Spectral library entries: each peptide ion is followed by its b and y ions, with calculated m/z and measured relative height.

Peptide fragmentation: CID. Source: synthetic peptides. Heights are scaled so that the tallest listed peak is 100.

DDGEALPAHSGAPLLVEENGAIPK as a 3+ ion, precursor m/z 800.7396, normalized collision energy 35
231.061 1 b2
244.166 78 y2
288.083 1 b3
300.179 1 y6++
357.250 31 y3
417.125 3 b4
428.287 4 y4
429.222 1 y8++
453.701 1 b9++
478.756 3 y9++
485.308 16 y5
488.162 4 b5
497.217 1 b10++
525.728 1 b11++
561.247 3 b12++
591.840 1 y11++
599.351 22 y6
601.246 27 b6
609.773 6 b13++
640.366 32 y12++
666.315 33 b14++
675.885 1 y13++
698.299 1 b7
728.394 37 y7
769.336 3 b8
772.391 100 b16++
816.441 2 y16++
836.912 39 b17++
857.436 63 y8
906.395 2 b9
956.505 70 y9
957.028 70 y19++
1050.449 2 b11
1069.589 1 y10
1085.579 4 y22++
1121.486 33 b12
1143.092 1 y23++
1182.673 1 y11
1218.539 1 b13
1279.726 2 y12
1331.623 4 b14
1350.763 1 y13
1407.784 1 y14
1444.707 4 b15
1543.775 4 b16
1672.818 1 b17
1799.965 1 y18
1801.860 1 b18
1972.925 1 b20

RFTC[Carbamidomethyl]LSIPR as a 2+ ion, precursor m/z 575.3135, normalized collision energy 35
175.119 9 y1
272.172 22 y2
283.131 1 b4++
293.190 1 y5++
304.177 2 b2
339.673 1 b5++
373.205 2 y6++
383.189 4 b6++
385.256 6 y3
405.224 3 b3
423.729 1 y7++
439.731 2 b7++
472.288 13 y4
488.258 5 b8++
497.263 1 y8++
565.255 14 b4
585.372 9 y5
678.339 9 b5
745.403 12 y6
765.371 21 b6
846.450 32 y7
878.455 100 b7
975.508 17 b8
993.519 63 y8

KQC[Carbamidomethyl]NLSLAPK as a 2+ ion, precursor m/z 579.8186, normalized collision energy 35
244.166 57 y2
257.161 6 b2
258.163 1 y5++
315.203 18 y3
322.663 1 b5++
417.191 1 b3
422.721 1 b7++
428.287 5 y4
458.239 1 b8++
506.766 51 b9++
515.319 50 y5
515.771 50 y9++
531.234 4 b4
628.403 6 y6
644.318 7 b5
731.350 5 b6
742.446 10 y7
844.435 16 b7
902.476 49 y8
915.472 100 b8
1012.524 4 b9
1030.535 55 y9

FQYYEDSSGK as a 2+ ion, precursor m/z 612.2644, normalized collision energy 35
204.134 11 y2
247.116 1 y5++
276.134 31 b2
291.166 9 y3
311.638 1 y6++
378.198 4 y4
393.169 4 y7++
439.198 9 b3
493.225 7 y5
622.268 7 y6
731.304 2 b5
785.331 25 y7
846.330 3 b6
933.362 4 b7
948.395 100 y8
1020.395 16 b8
1076.453 3 y9
1077.416 3 b9

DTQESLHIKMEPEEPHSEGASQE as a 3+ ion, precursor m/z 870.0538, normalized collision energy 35
276.119 3 y2
345.140 5 b3
363.151 6 y3
406.183 1 b7++
434.188 2 y4
471.202 1 y9++
474.183 8 b4
491.210 6 y5
526.772 3 b9++
561.215 6 b5
592.292 23 b10++
600.244 2 y11++
620.252 4 y6
648.771 48 y12++
656.814 37 b11++
674.299 6 b6
705.340 10 b12++
707.284 15 y7
713.292 2 y13++
769.861 25 b13++
778.812 43 y14++
811.358 38 b7
834.383 68 b14++
842.860 22 y15++
844.343 8 y8
882.909 2 b15++
899.402 16 y16++
924.442 36 b8
941.396 50 y9
951.439 46 b16++
967.931 36 y17++
994.955 14 b17++
1024.473 14 y18++
1052.537 17 b9
1059.476 34 b18++
1067.989 32 y19++
1070.438 11 y10
1087.987 13 b19++
1123.505 100 b20++
1132.510 33 y20++
1167.021 57 b21++
1183.578 5 b10
1196.540 10 y21++
1199.481 4 y11
1231.050 40 b22++
1296.534 54 y12
1312.620 35 b11
1409.673 2 b12
1425.576 3 y13
1538.716 2 b13
1556.617 4 y14
1667.758 3 b14
1684.712 1 y15
1797.796 1 y16
1934.855 1 y17

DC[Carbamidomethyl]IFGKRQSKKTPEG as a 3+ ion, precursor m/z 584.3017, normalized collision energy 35
205.082 6 y2
266.142 6 y5++
276.065 18 b2
302.135 17 y3
330.190 5 y6++
361.171 8 b6++
373.706 11 y7++
389.149 11 b3
403.182 22 y4
439.221 20 b7++
503.250 21 b8++
515.786 60 y9++
531.277 100 y5
536.217 42 b4
579.833 1 y10++
593.239 6 b5
608.344 17 y11++
659.372 16 y6
674.861 22 b11++
681.878 81 y12++
721.334 19 b6
725.385 18 b12++
738.420 61 y13++
746.404 22 y7
773.912 74 b13++
818.435 9 y14++
838.433 19 b14++
874.463 18 y8
877.435 7 b7
1005.493 11 b8
1030.564 2 y9
1092.526 1 b9
1158.659 1 y10
1220.620 1 b10
1348.715 1 b11

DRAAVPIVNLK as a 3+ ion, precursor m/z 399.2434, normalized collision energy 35
147.113 1 y1
172.090 1 b3++
207.608 1 b4++
237.158 1 y4++
257.143 4 b5++
260.197 1 y2
272.135 1 b2
293.700 1 y5++
305.669 8 b6++
342.226 100 y6++
362.211 4 b7++
374.240 1 y3
391.760 1 y7++
411.745 1 b8++
414.210 8 b4
427.279 1 y8++
462.797 1 y9++
468.767 1 b9++
473.308 8 y4
513.278 42 b5
525.309 1 b10++
586.392 3 y5
610.331 1 b6
683.445 12 y6
723.415 1 b7
782.513 1 y7
822.483 1 b8

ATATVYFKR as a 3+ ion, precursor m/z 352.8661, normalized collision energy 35
152.111 1 y2++
173.092 10 b2
175.119 1 y1
244.129 1 b3
303.214 1 y2
307.176 1 y4++
345.177 1 b4
356.711 1 y5++
407.235 9 y6++
441.740 1 b8++
442.753 100 y7++
450.282 1 y3
493.277 10 y8++
607.309 1 b6
613.346 1 y4
712.414 1 y5
813.462 1 y6

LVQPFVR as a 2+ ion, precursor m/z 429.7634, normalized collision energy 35
175.119 13 y1
213.160 35 b2
274.187 3 y2
323.687 51 y5++
341.218 49 b3
373.221 4 y6++
438.271 1 b4
518.309 100 y4
585.340 1 b5
646.367 89 y5
684.408 3 b6
745.436 1 y6

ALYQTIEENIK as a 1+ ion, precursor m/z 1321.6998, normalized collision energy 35
374.240 1 y3
476.250 2 b4
503.282 26 y4
577.298 11 b5
632.325 39 y5
690.382 18 b6
745.409 15 y6
819.425 8 b7
846.457 31 y7
948.467 22 b8
974.515 18 y8
1062.510 41 b9
1137.579 40 y9
1175.594 100 b10
1250.663 4 y10

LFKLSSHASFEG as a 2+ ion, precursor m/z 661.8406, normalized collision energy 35
205.082 1 y2
261.160 5 b2
324.143 1 y6++
352.150 4 y3
389.255 4 b3
407.235 1 b7++
411.175 1 y8++
439.182 3 y4
442.753 2 b8++
467.717 1 y9++
486.269 5 b9++
502.339 11 b4
510.219 4 y5
531.764 21 y10++
559.803 17 b10++
589.371 8 b5
605.299 11 y11++
624.325 100 b11++
647.278 11 y6
676.403 3 b6
734.310 10 y7
813.462 7 b7
821.342 19 y8
884.499 14 b8
934.427 20 y9
971.531 12 b9
1062.521 12 y10
1118.599 9 b10
1209.590 1 y11
1247.642 1 b11

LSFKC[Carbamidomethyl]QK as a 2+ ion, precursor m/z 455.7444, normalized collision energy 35
147.113 3 y1
201.123 13 b2
275.171 1 y2
282.152 2 y4++
348.192 1 b3
355.686 72 y5++
399.202 100 y6++
435.202 24 y3
476.287 3 b4
563.297 22 y4
636.317 4 b5
710.365 50 y5
764.376 11 b6
797.397 17 y6

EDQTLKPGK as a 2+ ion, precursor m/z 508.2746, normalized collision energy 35
147.113 2 y1
204.134 6 y2
215.145 1 y4++
245.077 5 b2
301.187 100 y3
322.211 1 y6++
358.185 2 b6++
373.135 10 b3
386.240 48 y7++
429.282 62 y4
443.753 25 y8++
474.183 10 b4
542.366 29 y5
587.267 30 b5
643.414 42 y6
715.362 6 b6
771.472 12 y7
869.436 11 b8
886.499 2 y8